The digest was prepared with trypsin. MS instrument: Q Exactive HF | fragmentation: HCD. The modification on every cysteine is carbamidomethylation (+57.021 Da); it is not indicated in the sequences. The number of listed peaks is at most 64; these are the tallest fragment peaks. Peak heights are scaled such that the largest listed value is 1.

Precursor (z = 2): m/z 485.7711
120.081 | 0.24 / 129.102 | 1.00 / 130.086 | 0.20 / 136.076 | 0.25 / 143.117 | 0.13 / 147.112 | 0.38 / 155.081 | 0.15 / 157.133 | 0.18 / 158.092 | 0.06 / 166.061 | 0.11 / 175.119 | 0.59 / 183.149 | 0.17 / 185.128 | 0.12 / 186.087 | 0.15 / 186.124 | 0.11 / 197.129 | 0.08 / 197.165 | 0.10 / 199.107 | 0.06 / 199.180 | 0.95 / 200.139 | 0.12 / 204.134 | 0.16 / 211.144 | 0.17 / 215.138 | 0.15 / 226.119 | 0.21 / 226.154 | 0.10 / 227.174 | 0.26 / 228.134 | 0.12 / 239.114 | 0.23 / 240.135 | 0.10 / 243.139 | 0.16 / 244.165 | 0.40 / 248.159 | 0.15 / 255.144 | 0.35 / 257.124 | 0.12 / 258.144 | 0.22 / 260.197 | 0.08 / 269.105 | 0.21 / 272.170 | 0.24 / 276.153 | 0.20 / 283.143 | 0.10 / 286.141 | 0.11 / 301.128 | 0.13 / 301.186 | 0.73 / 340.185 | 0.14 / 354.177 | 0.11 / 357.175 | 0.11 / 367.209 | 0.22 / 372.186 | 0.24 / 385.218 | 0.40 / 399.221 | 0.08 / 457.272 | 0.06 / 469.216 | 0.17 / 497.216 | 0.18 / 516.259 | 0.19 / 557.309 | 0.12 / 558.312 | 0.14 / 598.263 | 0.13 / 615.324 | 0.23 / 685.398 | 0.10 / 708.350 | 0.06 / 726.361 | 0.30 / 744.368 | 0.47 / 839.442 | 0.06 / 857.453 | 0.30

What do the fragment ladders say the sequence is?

The precursor has m/z 485.7711 and charge 2+, which gives a neutral mass of 969.528 Da.

The y series goes from the C-terminus, and its starting value is water plus a proton (19.018):
y1 147.112: +128.094 = K
y2 248.159: +101.047 = T
y3 385.218: +137.059 = H
y4 516.259: +131.041 = M
y5 615.324: +99.065 = V
y6 744.368: +129.044 = E
y7 857.453: +113.085 = L/I
From: last y ion; to: whole peptide (MH+); difference: 113.08 = L/I

The peptide assignment is ILEVMHTK, for which the calculated mass is 969.532 Da. Telling L from I takes more than these masses.

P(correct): 99%
Peak annotations:
- 129.102: y1-H2O+
- 130.086: y1-NH3+
- 147.112: y1+
- 199.180: a2+
- 227.174: b2+
- 248.159: y2+
- 367.209: y3-H2O+
- 385.218: y3+
- 497.216: internal-EVMH
- 516.259: y4+
- 615.324: y5+
- 726.361: y6-H2O+
- 744.368: y6+
- 839.442: y7-H2O+
- 857.453: y7+